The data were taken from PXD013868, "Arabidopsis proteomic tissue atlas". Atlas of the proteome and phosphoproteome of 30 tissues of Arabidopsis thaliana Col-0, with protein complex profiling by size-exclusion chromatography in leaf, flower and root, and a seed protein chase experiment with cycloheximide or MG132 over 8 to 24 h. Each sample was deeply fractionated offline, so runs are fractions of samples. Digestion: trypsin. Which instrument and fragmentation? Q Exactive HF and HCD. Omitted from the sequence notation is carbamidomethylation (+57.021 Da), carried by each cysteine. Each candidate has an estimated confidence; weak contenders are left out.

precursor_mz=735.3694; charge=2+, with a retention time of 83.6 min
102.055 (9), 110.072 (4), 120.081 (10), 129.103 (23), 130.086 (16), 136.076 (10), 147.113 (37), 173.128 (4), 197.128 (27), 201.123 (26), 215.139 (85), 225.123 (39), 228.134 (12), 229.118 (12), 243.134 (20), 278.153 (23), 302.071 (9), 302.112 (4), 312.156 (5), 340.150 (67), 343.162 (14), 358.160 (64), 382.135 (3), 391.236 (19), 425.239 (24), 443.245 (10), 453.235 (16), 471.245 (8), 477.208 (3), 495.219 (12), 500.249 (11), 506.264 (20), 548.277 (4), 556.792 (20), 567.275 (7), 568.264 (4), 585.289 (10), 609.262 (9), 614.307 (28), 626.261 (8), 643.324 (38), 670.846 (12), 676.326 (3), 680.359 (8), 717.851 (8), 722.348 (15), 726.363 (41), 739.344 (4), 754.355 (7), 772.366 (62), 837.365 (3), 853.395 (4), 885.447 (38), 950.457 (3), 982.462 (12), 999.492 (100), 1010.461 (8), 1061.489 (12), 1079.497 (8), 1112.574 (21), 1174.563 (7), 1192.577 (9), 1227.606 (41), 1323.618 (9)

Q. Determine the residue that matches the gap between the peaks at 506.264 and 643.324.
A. For a gap of 137.060, the match is histidine (H), with residue mass 137.059.

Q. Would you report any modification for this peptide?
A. No, nothing to report.

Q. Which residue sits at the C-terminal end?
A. Lysine, i.e. K.

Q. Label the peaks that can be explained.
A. y8+ (999.49), a2+ (215.14), b3-H2O+ (340.15), b3+ (358.16), y6+ (772.37), y10+ (1227.61), precursor-H2O++ (726.36), b2-H2O+ (225.12), y5+ (643.32), y7+ (885.45), y1+ (147.11), y10++ (614.31), int LD-CO (201.12), y2+ (278.15), y1-H2O+ (129.10), y9+ (1112.57), y4+ (506.26), b2+ (243.13), y9++ (556.79), y3+ (391.24), y1-NH3+ (130.09), b4-H2O+ (453.24), int DIN (343.16), y11++ (670.85), int LD (229.12), int IEHD (495.22), y8-NH3+ (982.46), b9-H2O+ (1061.49), int IN (228.13), y8++ (500.25), b5+ (585.29), b11+ (1323.62), b10+ (1192.58), a1+ (102.06), b6-H2O+ (680.36), b9+ (1079.50), b4+ (471.25), b5-H2O+ (567.28), y6-H2O+ (754.36), b10-H2O+ (1174.56), immonium H (110.07), b5-NH3+ (568.26), y9-NH3++ (548.28), int EHD (382.14)

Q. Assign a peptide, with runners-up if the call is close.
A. ELDINIEHDLMK (near certain)